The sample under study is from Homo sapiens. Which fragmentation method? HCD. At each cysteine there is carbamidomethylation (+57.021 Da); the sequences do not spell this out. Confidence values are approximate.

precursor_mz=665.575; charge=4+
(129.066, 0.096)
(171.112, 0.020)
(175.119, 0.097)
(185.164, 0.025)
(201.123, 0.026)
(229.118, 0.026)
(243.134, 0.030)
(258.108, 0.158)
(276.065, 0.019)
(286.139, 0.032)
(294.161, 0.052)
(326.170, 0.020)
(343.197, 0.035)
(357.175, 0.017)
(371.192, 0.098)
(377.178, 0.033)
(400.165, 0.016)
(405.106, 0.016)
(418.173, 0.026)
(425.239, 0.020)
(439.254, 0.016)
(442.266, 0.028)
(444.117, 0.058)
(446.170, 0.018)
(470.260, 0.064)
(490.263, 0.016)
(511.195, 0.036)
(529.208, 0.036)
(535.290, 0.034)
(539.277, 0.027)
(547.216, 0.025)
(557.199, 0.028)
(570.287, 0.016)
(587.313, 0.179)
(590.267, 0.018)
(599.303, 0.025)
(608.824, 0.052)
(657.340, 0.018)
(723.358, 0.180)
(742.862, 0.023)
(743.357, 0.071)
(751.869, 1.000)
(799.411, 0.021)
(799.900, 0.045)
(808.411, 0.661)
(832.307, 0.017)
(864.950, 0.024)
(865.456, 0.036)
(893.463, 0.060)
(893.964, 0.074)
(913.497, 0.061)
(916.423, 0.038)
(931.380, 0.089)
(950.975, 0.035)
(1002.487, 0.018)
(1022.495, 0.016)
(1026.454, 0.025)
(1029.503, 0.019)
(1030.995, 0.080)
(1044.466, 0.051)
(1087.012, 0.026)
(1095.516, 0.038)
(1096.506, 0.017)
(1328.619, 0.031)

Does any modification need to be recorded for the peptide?
Modifications to report: none.

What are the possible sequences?
* AELVEGCDGILGDNFRPTQPLSDR, 95%

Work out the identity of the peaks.
175.12	y1 +R
377.18	y3 +SD
490.26	y4 +L
587.31	y5 +P
294.16	y5++
535.29	y9++
608.82	y10++ +F
723.36	y12++ +DN
751.87	y13++ +G
808.41	y14++ +L
539.28	y14+++
864.95	y15++ +I
893.46	y16++ +G
950.98	y17++ +D
1031.00	y18++ +C
599.30	b6
931.38	b9 +CDG
1044.47	b10 +I
570.29	y5-NH3
742.86	y13-H2O++
743.36	y13-NH3++
799.41	y14-H2O++
799.90	y14-NH3++
1026.45	b10-H2O
171.11	int(GI)
201.12	int(LS)
229.12	int(VE)
243.13	int(EL)
276.07	int(CD)
286.14	int(VEG)
446.17	int(VEGC)
865.46	y15++ iso1
893.96	y16++ iso1

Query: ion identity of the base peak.
m/z 751.869: y13++, the last 13 residues (GDNFRPTQPLSDR), charge 2+.